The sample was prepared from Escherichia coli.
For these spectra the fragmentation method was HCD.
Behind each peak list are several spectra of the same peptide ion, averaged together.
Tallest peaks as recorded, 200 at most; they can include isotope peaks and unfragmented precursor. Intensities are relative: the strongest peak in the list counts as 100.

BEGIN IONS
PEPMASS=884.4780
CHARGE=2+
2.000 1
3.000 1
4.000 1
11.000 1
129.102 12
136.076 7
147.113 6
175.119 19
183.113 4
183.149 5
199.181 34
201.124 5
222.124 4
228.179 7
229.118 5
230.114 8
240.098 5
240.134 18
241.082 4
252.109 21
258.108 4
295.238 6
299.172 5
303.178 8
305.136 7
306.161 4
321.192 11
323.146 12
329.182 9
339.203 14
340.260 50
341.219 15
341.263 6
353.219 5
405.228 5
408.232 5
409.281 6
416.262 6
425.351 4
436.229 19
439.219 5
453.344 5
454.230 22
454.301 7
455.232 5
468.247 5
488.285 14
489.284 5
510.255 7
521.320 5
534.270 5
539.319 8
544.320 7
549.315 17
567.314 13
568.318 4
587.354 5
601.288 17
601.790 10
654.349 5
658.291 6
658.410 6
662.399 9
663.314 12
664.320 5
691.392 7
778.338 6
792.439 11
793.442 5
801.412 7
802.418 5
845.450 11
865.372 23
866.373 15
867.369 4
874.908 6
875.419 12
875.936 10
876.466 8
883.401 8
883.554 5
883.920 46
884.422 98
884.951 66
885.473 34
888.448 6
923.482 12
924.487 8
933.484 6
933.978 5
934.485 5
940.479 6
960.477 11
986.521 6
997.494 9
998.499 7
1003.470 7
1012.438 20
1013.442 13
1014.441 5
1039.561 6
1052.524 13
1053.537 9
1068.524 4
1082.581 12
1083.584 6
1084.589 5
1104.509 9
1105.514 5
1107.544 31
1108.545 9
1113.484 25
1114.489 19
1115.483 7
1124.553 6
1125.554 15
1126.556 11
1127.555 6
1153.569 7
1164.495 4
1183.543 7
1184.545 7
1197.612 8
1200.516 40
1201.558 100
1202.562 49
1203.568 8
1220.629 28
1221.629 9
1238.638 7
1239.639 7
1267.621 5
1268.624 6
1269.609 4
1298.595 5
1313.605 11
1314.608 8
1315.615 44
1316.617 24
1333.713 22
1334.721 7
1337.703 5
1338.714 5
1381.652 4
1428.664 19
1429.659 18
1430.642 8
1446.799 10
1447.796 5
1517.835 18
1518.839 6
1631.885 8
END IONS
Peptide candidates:
1. ILLINPTDS(+27.99)DAVGNAVK: 0.99
PTMs: formylation on S9; Chemical formula: C77H130N20O27; Calculated mass: 1766.9414 Da
Explained peaks:
m/z 1201.558: y12
m/z 340.260: b3
m/z 1202.562: y12 isotope
m/z 1315.615: y13
m/z 199.181: a2
m/z 1316.617: y13 isotope
m/z 601.288: y12^2
m/z 341.219: int. LIN
m/z 488.285: y5
m/z 129.102: y1-H2O
m/z 601.790: y12^2 isotope
m/z 1104.509: y11
m/z 1203.568: y12 2nd isotope
m/z 1184.545: y12-NH3
m/z 1183.543: y12-H2O
m/z 454.301: int. LLIN
m/z 1003.470: y10
m/z 888.448: y9
m/z 147.113: y1
m/z 341.263: b3 isotope
m/z 587.354: y6
m/z 1338.714: b13 isotope
m/z 453.344: b4
m/z 489.284: y5 isotope
m/z 1105.514: y11 isotope
m/z 1337.703: b13
m/z 1298.595: y13-NH3
m/z 425.351: a4